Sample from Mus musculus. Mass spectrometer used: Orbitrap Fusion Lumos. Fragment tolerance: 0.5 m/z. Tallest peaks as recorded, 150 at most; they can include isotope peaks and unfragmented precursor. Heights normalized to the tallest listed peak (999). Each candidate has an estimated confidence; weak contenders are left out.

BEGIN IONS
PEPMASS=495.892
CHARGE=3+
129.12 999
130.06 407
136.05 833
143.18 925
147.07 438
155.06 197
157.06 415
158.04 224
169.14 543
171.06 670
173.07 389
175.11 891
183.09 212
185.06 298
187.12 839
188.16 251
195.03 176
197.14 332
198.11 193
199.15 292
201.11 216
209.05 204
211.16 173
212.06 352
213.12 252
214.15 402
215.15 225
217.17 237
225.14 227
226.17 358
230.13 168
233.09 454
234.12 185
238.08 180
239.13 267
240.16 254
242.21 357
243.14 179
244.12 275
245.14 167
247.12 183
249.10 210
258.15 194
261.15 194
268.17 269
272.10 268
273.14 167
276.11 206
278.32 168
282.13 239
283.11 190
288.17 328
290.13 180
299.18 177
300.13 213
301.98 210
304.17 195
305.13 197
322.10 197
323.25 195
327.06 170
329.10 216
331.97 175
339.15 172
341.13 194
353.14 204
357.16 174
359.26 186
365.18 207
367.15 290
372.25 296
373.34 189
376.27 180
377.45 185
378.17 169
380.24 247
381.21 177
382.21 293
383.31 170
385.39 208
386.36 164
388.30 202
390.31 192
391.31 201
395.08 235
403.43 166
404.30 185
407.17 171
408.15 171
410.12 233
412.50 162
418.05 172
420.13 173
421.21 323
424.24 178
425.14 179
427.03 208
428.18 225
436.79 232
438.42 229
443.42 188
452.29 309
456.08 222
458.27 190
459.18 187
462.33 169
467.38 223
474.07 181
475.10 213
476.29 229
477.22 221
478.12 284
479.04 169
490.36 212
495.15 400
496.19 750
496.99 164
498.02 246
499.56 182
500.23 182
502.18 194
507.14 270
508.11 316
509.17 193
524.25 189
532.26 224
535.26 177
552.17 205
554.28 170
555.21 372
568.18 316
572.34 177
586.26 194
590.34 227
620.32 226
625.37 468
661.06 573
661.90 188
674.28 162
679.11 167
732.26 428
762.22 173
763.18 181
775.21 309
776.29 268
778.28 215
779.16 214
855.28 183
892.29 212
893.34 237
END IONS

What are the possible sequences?
QLT[Phospho]EGTEGGGTSIR (prob. 0.90); QLTEGT[Phospho]EGGGTSIR (prob. 0.05)

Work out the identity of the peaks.
175.11 (y1), 157.06 (y1-H2O), 214.15 (a2), 242.21 (b2), 288.17 (y2), 476.29 (y4), 590.34 (y6), 532.26 (y11++), 552.17 (b4)